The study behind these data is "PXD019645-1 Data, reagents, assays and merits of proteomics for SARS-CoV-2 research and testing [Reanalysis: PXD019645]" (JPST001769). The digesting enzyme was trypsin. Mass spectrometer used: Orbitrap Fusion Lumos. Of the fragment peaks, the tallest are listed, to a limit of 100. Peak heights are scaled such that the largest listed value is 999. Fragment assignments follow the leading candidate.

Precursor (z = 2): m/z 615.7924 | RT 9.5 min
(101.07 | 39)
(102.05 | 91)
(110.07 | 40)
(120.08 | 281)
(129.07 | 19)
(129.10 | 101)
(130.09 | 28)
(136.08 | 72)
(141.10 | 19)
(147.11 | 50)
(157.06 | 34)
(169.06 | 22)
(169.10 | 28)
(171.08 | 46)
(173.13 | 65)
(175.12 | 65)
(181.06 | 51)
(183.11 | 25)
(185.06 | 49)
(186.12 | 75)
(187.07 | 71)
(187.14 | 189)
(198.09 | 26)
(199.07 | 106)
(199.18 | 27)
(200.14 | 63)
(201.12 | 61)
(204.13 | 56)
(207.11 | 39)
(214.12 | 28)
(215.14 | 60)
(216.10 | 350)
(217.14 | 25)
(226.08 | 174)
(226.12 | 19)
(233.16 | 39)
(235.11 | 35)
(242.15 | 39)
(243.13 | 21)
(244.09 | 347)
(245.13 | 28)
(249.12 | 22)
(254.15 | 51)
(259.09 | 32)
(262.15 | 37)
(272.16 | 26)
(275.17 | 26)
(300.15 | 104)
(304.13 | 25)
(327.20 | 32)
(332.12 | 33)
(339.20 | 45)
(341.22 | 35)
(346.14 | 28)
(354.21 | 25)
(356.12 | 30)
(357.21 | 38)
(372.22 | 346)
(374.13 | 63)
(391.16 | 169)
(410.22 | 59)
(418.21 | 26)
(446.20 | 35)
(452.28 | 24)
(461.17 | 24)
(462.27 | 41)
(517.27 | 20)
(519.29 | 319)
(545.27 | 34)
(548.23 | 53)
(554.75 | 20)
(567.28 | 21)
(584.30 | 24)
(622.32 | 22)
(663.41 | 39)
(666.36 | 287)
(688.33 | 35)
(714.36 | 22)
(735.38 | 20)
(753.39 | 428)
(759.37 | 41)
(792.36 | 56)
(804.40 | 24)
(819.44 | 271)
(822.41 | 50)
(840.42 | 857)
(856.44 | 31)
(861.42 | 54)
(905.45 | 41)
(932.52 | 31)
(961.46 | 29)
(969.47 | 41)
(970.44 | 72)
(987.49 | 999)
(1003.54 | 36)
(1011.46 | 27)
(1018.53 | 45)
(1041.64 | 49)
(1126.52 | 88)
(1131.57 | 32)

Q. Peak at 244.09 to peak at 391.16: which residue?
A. The difference is 147.07, which corresponds to phenylalanine (F), residue mass 147.07.

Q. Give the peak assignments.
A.
| m/z | ion |
|---|---|
| 175.12 | y1 |
| 262.15 | y2 |
| 462.27 | y4 |
| 519.29 | y5 |
| 666.36 | y6 |
| 753.39 | y7 |
| 840.42 | y8 |
| 987.49 | y9 |
| 244.09 | b2 |
| 391.16 | b3 |
| 245.13 | y2-17 |
| 735.38 | y7-18 |
| 822.41 | y8-18 |
| 969.47 | y9-18 |
| 226.08 | b2-18 |
| 374.13 | b3-17 |
| 461.17 | b4-17 |
| 216.10 | a2 |
| 173.13 | int(SI-28) |
| 183.11 | int(SI-18) |
| 201.12 | int(SI) |
| 207.11 | int(FS-28) |
| 235.11 | int(FS) |
| 102.05 | imm E |
| 120.08 | imm F |

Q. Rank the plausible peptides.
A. NEFSSFGSISR
Probability: 99%

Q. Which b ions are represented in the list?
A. b2 and b3.

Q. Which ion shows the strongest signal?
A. You are looking at y9 at m/z 987.49, which corresponds to the last 9 residues (FSSFGSISR), charge 1+.

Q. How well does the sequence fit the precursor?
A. +2.1 ppm, based on a calculated m/z of 615.7911.

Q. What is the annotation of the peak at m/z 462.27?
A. Ion y4 is the peak at m/z 462.27: the last 4 residues (SISR), charge 1+.